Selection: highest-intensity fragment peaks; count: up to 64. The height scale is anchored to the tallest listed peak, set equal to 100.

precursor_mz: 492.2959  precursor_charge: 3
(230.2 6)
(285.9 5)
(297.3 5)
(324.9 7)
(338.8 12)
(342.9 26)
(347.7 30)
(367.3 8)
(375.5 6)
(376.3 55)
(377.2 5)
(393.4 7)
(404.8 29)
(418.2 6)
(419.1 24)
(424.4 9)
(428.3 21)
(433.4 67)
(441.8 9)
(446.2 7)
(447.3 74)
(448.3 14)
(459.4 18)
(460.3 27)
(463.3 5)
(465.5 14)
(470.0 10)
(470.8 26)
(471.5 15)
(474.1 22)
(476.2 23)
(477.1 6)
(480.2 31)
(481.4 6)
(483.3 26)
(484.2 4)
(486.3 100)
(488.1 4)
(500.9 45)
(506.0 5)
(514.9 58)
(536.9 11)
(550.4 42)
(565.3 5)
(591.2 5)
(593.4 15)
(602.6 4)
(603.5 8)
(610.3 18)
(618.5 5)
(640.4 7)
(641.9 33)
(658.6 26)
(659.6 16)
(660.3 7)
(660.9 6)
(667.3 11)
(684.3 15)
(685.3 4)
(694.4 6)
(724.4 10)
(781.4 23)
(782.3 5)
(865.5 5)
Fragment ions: y1 376.3; y2 447.3; y3 610.3; y4 667.3; y5 724.4; y6 781.4; y7^2 441.8; b2 480.2; b3 593.4; b4 694.4; b4^2 347.7; b6^2 404.8; b7 865.5; b7^2 433.4; b8^2 514.9; b9^2 550.4; b7-H2O^2 424.4; a3 565.3; precursor-H2O^3 486.3; y1 13C 377.2; y2 13C 448.3; b2 13C 481.4; y6 13C 782.3
Suggested sequence: [+229.1629]-LHLTGGGYAK[+229.1629] - secure
PTMs: a TMT 6/10/11-plex tag on the N-terminus and a TMT 6/10/11-plex tag on K10
Calculated mass: 1473.8709 Da
Error: -3.4 ppm
Intensity explained: 54%
Cleavages seen: 8 of 9
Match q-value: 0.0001
Species: Rattus norvegicus

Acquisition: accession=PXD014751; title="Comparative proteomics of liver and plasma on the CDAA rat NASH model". Source organism: Rattus norvegicus. The sample: strain: Han Wistar (RjHan:WI); time: 12 weeks on diet; diet: CDAA and CSAA animals mixed in one TMT plex. Cleaved with trypsin. The instrument in this experiment was Orbitrap Fusion Lumos; ions were fragmented by CID. Fragment masses are of low resolution, good to about 0.5 m/z.